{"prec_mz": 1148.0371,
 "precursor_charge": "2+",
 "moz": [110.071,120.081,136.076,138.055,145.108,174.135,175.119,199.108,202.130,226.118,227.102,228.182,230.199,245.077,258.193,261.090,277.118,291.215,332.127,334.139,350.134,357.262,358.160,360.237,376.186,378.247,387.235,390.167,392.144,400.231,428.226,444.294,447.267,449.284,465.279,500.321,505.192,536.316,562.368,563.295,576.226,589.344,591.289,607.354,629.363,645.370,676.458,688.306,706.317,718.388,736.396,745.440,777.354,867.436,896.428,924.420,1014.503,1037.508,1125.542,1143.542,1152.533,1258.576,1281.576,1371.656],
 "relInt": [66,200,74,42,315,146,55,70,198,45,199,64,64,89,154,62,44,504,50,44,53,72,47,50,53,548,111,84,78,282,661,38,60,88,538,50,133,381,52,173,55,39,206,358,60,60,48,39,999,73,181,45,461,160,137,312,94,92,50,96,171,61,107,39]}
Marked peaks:
* 291.215 = y1
* 378.247 = y2
* 465.279 = y3
* 536.316 = y4
* 607.354 = y5
* 736.396 = y6
* 867.436 = y7
* 1014.503 = y8
* 1143.542 = y9
* 1258.576 = y10
* 1371.656 = y11
* 202.130 = b1
* 428.226 = b3
* 591.289 = b4
* 706.317 = b5
* 777.354 = b6
* 924.420 = b7
* 1037.508 = b8
* 1152.533 = b9
* 1281.576 = b10
* 360.237 = y2-18
* 447.267 = y3-18
* 589.344 = y5-18
* 718.388 = y6-18
* 1125.542 = y9-18
* 688.306 = b5-18
* 174.135 = a1
* 400.231 = a3
* 563.295 = a4
* 896.428 = a7
* 199.108 = int(PE-28)
* 227.102 = int(PE)
* 245.077 = int(DE)
* 261.090 = int(ME)
* 277.118 = int(EF)
* 332.127 = int(MEA)
* 334.139 = int(DAF)
* 350.134 = int(YDA)
* 358.160 = int(LDE)
* 376.186 = int(FLD)
* 390.167 = int(PEY)
* 392.144 = int(DEF)
* 505.192 = int(PEYD)
* 576.226 = int(PEYDA)
* 120.081 = immonium F
* 136.076 = immonium Y
* 145.108 = cleaved tag
Ranking:
#1 [iTRAQ4plex]-GPEYDAFLDEFMEAASSK[iTRAQ4plex] (prob. 99%)
Formula: C97[13C]6H151N21[15N]2O34S | Precursor mass error: -2.6 ppm | Matched intensity: 89% | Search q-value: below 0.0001 | Residues the ladder does not order: P2-E3

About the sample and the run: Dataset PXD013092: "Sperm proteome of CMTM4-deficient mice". The sample under study is from Mus musculus. The sample: material: sperm; itraq mix: Cmtm4 knockout and wild type. The enzyme used for digestion was trypsin. Mass spectrometer used: Q Exactive.